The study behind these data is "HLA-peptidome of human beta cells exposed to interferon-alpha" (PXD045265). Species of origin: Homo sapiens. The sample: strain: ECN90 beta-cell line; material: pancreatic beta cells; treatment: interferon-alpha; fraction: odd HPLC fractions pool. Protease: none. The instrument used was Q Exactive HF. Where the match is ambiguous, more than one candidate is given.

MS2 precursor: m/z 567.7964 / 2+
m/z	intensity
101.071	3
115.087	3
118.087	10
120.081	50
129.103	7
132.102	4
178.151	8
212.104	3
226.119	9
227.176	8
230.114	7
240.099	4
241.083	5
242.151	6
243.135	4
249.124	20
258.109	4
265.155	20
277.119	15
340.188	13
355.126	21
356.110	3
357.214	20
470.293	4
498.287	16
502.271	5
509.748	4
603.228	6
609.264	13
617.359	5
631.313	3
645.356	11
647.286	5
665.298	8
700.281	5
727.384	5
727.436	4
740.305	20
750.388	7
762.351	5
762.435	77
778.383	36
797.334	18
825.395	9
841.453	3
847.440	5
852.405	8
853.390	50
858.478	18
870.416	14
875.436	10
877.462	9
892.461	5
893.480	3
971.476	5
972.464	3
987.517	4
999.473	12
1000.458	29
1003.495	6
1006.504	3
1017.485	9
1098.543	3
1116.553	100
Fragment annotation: 132.102: y1, 357.214: y3, 727.436: y6, 858.478: y7, 987.517: y8, 277.119: b2, 665.298: b5, 778.383: b6, 875.436: b7, 1003.495: b8, 242.151: y2-H2O, 243.135: y2-NH3, 340.188: y3-NH3, 841.453: y7-NH3, 647.286: b5-H2O, 249.124: a2, 750.388: a6, 847.440: a7, 502.271: internal MKEL, 101.071: Imm-Q, 120.081: Imm-F
Putative peptide: FEMKELPQL [99%]
PTMs: none
Calculated monoisotopic mass: 1133.5791 Da
Precursor mass error: -0.7 ppm
Cleavages seen: 7 of 8
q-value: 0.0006
Protein match: E3 ubiquitin-protein ligase UBR4 (UBR4, Q5T4S7)
Observed mass: 1133.578 Da
Order not fixed by the main ion series: K4-E5
Likely interfering peptide: QEDPRMLFV [z=2] - 118.087: y1, 258.109: b2, 265.155: y2, 762.435: y6, 870.416: b7, 877.462: y7, 1006.504: y8, 1017.485: b8